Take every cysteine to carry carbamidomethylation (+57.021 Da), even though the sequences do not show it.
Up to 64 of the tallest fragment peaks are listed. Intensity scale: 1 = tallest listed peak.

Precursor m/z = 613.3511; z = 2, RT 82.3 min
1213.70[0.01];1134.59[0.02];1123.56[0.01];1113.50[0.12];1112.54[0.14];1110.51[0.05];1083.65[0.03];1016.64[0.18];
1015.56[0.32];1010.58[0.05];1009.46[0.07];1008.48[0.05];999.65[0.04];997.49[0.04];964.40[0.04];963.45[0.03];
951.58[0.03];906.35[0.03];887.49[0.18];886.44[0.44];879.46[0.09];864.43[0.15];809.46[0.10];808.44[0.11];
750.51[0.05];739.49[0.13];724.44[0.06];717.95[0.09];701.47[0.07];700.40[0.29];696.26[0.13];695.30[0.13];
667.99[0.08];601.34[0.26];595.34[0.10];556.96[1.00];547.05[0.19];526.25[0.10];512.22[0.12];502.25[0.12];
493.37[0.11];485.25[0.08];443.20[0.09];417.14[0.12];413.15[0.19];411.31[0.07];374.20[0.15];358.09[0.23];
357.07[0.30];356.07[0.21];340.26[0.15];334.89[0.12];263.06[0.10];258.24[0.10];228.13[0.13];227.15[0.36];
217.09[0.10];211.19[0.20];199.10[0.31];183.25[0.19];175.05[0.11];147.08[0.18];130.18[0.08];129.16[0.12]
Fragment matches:
  147.08 y_1
  183.25 a_2
  211.19 b_2
  340.26 b_3
  374.20 y_3
  485.25 y_4-NH3
  502.25 y_4
  526.25 b_4
  556.96 y_9 2+
  601.34 y_5
  700.40 y_6
  701.47 y_6 isotope
  724.44 b_6
  886.44 y_7
  887.49 y_7 isotope
  951.58 b_8
  997.49 y_8-H2O
  1015.56 y_8
  1016.64 y_8 isotope
  1112.54 y_9
  1113.50 y_9 isotope
Rank 1: LPEWVVQVQK
Match confidence: almost certain, 99%
Mods: none; Chemical formula: C58H92N14O15; Theoretical neutral mass: 1224.6867 Da; Precursor mass error: +0.8 ppm; Bonds covered: 9 of 9; Neutral mass: 1224.688 Da

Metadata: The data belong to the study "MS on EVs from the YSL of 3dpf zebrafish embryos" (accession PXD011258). The sample was taken from Danio rerio. Recorded for this sample: material: extracellular vesicles. enzyme=trypsin. Spectra were acquired by HCD fragmentation; the instrument was LTQ Orbitrap. Fragments were measured at unit resolution, so match them within 0.5 m/z.